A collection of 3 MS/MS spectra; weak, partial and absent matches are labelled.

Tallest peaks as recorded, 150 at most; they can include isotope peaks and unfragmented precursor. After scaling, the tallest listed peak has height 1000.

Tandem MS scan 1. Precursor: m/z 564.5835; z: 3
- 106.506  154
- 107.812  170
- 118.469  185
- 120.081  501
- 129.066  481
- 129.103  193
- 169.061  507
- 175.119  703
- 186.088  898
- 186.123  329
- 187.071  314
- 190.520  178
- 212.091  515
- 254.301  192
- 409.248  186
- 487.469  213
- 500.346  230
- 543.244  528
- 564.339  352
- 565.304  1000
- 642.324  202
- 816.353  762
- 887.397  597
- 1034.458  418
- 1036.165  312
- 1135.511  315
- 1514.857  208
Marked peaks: 175.119 (y1), 543.244 (y4), 642.324 (y5), 816.353 (y6), 887.397 (y7), 1034.458 (y8), 1135.511 (y9), 186.088 (b2), 169.061 (b2-NH3), 187.071 (int GE), 120.081 (imm F)
Peptide call: GQGEGQTFAC[+71.0371]VC[+71.0371]GHR
Reliability: 90%
Next best: none

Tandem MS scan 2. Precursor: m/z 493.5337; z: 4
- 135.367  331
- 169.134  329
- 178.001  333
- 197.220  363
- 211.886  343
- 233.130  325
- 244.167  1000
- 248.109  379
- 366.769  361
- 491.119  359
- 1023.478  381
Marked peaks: 244.167 (y2), 233.130 (a2)
Peptide call: M[+15.9949]LLREEIRPLVIM[+15.9949]TPK
Reliability: 60%
Next best: none

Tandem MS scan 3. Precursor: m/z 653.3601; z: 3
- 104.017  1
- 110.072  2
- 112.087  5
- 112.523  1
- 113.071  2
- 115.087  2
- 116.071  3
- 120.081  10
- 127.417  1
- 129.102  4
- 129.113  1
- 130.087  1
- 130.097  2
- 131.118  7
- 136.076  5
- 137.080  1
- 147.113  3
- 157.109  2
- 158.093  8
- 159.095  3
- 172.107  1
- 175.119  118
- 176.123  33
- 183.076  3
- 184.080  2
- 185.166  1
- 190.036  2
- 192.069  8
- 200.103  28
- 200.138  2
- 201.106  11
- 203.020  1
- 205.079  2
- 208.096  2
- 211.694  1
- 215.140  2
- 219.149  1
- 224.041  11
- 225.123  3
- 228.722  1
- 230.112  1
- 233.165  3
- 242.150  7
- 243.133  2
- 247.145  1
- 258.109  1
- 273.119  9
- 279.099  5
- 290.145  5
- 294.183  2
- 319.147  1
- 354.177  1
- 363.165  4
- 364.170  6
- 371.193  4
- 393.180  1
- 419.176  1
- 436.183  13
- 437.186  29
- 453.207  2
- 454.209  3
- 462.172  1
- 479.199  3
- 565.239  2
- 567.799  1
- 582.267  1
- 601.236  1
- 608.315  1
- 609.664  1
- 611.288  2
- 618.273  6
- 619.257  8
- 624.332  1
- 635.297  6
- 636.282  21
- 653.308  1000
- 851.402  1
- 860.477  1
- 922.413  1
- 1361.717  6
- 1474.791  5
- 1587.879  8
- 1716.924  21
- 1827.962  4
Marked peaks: 175.119 (y1), 567.799 (y10^2+), 624.332 (y11^2+), 1361.717 (y12), 1474.791 (y13), 1587.879 (y14), 1716.924 (y15), 242.150 (b2), 371.193 (b3), 157.109 (y1-H2O), 158.093 (y1-NH3), 1827.962 (y16-NH3), 225.123 (b2-NH3), 215.140 (int LT), 230.112 (int QE-CO), 243.133 (int EL), 258.109 (int QE), 273.119 (int NAS), 112.087 (imm R-NH3), 129.113 (imm R), 176.123 (y1 M+1)
Peptide call: IQELINLTNASESTIRR
Reliability: 90%
Next best: none
Bonds covered: 7 of 16

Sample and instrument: Sample: Bacillus subtilis subsp. subtilis str. 168. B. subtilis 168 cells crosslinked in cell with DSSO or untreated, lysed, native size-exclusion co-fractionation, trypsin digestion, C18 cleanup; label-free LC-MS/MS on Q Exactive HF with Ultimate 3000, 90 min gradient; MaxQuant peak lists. Proteins were cut into peptides with trypsin.